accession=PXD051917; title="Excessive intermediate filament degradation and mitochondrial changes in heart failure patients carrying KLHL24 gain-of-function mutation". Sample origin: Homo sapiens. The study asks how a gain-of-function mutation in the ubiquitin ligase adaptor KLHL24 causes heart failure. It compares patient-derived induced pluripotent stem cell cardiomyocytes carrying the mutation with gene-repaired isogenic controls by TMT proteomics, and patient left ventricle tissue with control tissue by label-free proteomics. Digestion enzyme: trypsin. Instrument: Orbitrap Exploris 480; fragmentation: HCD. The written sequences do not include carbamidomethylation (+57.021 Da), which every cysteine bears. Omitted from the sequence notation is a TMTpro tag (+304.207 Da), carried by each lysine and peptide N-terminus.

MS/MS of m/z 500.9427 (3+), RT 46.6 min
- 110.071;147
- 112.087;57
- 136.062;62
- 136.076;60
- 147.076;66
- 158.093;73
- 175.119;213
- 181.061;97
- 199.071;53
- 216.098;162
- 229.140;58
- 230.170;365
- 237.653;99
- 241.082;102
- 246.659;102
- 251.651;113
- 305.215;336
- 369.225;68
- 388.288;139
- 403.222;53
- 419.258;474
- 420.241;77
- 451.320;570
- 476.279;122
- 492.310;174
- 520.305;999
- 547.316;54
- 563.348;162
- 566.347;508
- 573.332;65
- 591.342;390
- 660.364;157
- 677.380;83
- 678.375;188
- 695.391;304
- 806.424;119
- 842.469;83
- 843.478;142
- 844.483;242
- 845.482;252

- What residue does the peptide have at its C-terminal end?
  Lysine (K)

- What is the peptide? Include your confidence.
  NTASQEDK, near certain

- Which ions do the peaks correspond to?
  b2 (520.305), y1 (451.320), y2 (566.347), b1 (419.258), b3 (591.342), tag ion (305.215), y3 (695.391), b4 (678.375), a2 (492.310), a3 (563.348), internal SQ (216.098), b4-18 (660.364), y3-18 (677.380), b3-18 (573.332), y4-18^2+ (403.222)